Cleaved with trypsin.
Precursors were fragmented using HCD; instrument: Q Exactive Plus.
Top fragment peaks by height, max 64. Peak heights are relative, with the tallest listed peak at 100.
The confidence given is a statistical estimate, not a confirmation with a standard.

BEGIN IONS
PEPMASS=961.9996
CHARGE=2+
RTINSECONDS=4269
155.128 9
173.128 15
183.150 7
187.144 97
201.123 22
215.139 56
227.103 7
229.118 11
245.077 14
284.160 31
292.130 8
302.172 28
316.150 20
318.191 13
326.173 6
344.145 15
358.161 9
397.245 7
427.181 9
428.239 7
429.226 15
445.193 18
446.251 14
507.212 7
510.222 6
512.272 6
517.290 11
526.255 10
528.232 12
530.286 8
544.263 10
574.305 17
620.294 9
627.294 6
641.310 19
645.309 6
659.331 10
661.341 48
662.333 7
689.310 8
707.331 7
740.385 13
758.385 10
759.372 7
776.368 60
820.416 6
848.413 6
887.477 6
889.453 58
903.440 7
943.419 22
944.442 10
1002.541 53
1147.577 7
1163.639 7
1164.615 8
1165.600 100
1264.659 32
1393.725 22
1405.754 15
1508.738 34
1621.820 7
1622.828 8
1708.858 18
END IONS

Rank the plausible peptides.
TLSLDEVYLIDSGAQYK(+8.01) (confident, 99%)

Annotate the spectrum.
{"155.128": "y1", "173.128": "int LS-CO", "187.144": "a2", "201.123": "int LS", "215.139": "b2", "229.118": "int LD", "245.077": "int DE", "284.160": "b3-H2O", "292.130": "int QY", "302.172": "b3", "316.150": "int SLD", "318.191": "y2", "344.145": "int DEV", "358.161": "int LDE", "397.245": "b4-H2O", "428.239": "y3-H2O", "429.226": "y3-NH3", "445.193": "int SLDE", "446.251": "y3", "507.212": "int DEVY", "512.272": "b5-H2O", "517.290": "y4", "530.286": "b5", "574.305": "y5", "641.310": "b6-H2O", "659.331": "b6", "661.341": "y6", "740.385": "b7-H2O", "758.385": "b7", "776.368": "y7", "889.453": "y8", "903.440": "b8-H2O", "1002.541": "y9", "1147.577": "y10-H2O", "1165.600": "y10", "1264.659": "y11", "1393.725": "y12", "1508.738": "y13", "1621.820": "y14", "1622.828": "y14 isotope", "1708.858": "y15"}

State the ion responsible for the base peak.
The peak at m/z 1165.600 comes from y10, that is, the last 10 residues (YLIDSGAQYK), charge 1+.